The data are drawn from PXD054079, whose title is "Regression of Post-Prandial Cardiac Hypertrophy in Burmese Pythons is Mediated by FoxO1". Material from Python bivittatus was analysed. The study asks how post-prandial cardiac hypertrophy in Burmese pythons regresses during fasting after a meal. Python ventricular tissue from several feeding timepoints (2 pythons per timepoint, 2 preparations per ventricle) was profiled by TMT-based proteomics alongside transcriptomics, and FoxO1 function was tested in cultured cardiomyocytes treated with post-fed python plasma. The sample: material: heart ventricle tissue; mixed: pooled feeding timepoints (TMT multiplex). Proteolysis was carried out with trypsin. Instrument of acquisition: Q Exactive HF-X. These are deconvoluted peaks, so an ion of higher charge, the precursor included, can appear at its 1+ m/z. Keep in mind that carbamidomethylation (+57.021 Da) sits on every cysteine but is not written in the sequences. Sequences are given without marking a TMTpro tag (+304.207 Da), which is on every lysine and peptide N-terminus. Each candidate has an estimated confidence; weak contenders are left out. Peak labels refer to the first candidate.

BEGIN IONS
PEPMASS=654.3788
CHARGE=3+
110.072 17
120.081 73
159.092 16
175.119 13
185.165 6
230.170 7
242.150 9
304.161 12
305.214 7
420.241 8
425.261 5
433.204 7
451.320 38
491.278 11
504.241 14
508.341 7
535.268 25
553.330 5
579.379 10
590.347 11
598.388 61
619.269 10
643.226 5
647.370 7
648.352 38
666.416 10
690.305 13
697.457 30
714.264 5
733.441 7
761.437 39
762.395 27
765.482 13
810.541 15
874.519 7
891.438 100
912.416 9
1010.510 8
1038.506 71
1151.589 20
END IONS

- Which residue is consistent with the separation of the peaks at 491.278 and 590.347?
  Here the gap is 99.069, a match for valine (V) with its residue mass of 99.068.

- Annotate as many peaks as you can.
  * 451.320 = y1 +K
* 598.388 = y2 +F
* 697.457 = y3 +V
* 810.541 = y4 +I
* 491.278 = b2 +GE
* 590.347 = b3 +V
* 647.370 = b4 +G
* 762.395 = b5 +D
* 891.438 = b6 +E
* 1038.506 = b7 +F
* 1151.589 = b8 +I
* 1010.510 = a7
* 120.081 = F immonium
* 305.214 = intact tag

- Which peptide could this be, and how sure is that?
  GEVGDEFIIVFK
Estimated probability: 0.99

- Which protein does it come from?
  Coagulation factor VIII (F8, A0A9F2WEQ9), residues 460 to 471.

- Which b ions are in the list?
  b2, b3, b4, b5, b6, b7 and b8.

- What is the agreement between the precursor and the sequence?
  -1.1 ppm, based on a calculated m/z of 654.3795.

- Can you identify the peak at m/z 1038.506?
  m/z: 1038.506 | Ion: b7 | Description: the first 7 residues (GEVGDEF), charge 1+